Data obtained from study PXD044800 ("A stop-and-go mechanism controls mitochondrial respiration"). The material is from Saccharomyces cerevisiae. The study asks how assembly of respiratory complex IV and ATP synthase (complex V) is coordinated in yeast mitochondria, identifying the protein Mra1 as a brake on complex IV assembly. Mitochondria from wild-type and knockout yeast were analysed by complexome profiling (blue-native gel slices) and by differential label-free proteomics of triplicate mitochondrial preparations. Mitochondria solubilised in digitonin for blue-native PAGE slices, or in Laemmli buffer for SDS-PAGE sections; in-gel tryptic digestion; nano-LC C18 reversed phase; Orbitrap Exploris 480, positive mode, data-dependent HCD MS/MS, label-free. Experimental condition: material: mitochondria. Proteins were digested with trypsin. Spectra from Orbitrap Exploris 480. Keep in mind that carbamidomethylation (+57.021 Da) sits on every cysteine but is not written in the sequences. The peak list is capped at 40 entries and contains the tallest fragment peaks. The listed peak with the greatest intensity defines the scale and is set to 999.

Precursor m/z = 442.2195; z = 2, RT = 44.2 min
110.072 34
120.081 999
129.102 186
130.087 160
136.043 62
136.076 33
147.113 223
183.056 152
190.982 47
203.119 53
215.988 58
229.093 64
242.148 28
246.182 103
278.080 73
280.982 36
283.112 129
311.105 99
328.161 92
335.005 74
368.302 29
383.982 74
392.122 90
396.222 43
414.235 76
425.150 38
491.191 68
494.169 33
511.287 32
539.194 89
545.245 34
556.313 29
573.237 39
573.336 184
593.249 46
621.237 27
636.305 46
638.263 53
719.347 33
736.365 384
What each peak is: {"immonium F": 120.081, "y1-18": 129.102, "y1-17": 130.087, "y1": 147.113, "int NN": 229.093, "y2": 246.182, "int M(diox)N": 278.080, "a2": 283.112, "b2": 311.105, "int NNV": 328.161, "int M(diox)NN": 392.122, "b3": 425.150, "int M(diox)NNV": 491.191, "b4": 539.194, "y5-17": 556.313, "y5": 573.336, "b5-17": 621.237, "b5": 638.263, "y6-17": 719.347, "y6": 736.365}
Candidates:
1) FM(diox)NNVVK - strong
PTMs: dioxidation on M2; Chemical formula: C38H62N10O12S; Error: -2.8 ppm; Bonds covered: 6 of 6; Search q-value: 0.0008; Protein: D-lactate dehydrogenase [cytochrome] 1, mitochondrial (DLD1, P32891); Residues the ladder does not order: none